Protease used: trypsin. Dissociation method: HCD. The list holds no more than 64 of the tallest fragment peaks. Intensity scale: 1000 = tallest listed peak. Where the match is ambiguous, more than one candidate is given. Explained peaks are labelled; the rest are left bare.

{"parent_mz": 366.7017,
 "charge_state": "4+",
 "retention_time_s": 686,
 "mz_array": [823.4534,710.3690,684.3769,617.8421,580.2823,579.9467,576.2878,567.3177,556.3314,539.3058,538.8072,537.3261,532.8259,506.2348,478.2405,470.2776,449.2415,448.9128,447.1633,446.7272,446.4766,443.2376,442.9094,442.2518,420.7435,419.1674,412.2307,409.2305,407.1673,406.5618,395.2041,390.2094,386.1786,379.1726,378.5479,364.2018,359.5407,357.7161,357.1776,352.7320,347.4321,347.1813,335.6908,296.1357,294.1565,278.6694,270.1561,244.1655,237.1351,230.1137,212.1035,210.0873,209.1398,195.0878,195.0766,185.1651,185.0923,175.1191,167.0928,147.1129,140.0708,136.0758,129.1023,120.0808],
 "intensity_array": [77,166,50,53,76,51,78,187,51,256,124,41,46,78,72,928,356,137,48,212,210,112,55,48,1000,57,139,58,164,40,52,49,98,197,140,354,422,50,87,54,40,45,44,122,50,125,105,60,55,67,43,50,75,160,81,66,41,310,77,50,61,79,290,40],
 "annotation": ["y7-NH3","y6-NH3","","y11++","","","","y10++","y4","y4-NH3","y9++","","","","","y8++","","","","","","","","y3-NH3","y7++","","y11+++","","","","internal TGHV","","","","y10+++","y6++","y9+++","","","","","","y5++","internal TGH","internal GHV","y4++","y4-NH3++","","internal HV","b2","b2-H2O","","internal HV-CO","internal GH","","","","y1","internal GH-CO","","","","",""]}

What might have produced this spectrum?
1) TQTGHVLGNPQRR 99%

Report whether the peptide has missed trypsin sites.
1; cleavage was missed after R12.

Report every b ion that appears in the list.
b2.

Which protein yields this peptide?
E3 ubiquitin-protein ligase RNF213 (RNF213, Q63HN8), residues 4553 to 4565.

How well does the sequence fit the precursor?
Error in ppm: +1.6 (calculated m/z 366.7011).